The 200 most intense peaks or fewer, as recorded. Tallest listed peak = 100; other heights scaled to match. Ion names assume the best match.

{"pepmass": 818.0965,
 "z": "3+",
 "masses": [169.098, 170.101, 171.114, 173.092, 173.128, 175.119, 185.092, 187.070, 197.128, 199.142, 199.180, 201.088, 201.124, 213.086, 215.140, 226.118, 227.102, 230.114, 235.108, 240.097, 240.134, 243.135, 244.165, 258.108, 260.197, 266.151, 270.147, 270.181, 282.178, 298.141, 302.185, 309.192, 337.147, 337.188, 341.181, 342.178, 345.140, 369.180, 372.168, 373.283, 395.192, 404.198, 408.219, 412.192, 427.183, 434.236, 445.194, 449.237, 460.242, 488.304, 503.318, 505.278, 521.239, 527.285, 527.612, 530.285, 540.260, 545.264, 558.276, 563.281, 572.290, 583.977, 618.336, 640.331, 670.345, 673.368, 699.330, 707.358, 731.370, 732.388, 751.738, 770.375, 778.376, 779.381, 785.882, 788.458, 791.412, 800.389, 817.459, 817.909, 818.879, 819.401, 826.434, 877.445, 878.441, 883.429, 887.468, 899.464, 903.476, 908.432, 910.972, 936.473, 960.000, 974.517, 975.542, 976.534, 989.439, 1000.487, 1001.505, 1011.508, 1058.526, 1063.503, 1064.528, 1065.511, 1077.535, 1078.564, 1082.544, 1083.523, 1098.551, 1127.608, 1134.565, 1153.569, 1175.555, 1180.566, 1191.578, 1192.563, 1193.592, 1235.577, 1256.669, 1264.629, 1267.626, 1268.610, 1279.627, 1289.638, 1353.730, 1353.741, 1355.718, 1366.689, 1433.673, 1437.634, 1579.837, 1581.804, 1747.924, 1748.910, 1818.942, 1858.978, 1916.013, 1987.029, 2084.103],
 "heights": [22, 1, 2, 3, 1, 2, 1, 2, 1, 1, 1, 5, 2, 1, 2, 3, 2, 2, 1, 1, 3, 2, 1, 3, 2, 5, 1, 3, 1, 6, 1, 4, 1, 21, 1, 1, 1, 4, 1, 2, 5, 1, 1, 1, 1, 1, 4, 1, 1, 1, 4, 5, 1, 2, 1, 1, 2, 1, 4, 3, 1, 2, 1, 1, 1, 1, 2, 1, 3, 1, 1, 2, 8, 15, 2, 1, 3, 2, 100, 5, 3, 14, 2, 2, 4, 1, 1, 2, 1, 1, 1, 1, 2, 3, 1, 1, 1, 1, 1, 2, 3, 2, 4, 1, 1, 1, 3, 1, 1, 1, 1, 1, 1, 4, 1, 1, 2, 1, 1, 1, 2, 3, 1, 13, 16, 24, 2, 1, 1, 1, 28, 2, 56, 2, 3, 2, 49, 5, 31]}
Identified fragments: 503.318 y5; 618.336 y6; 788.458 y8; 903.476 y9; 974.517 y10; 1256.669 y12; 1353.741 y13; 1579.837 y15; 1747.924 y17; 1818.942 y18; 1916.013 y19; 1987.029 y20; 2084.103 y21; 201.088 b2; 298.141 b3; 369.180 b4; 1153.569 b24++; 731.370 b15-NH3++; 173.092 a2; 270.147 a3; 341.181 a4; 169.098 internal PA; 171.114 internal AV; 173.128 internal LS-CO; 187.070 internal AD; 201.124 internal LS; 227.102 internal EP; 240.134 internal APA; 258.108 internal ADA; 266.151 internal PAP; 337.188 internal PAPA; 395.192 internal EPAP; 505.278 internal PAPAPA; 563.281 internal PAPAPE; 170.101 internal PA isotope
Candidates, best first:
1) AEPAPAPAPAPEPPK(cam)ADAVDLSGVK (0.75)
Neutral mass: 2451.268 Da

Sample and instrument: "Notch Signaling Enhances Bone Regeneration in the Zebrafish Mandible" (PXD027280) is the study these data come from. The specimen is from Danio rerio. The sample: material: regenerating mandible tissue. The sample was digested using trypsin. The instrument in this experiment was Q Exactive HF. Peaks come from MaxQuant's processed lists, in which most multiply charged fragments are given as 1+.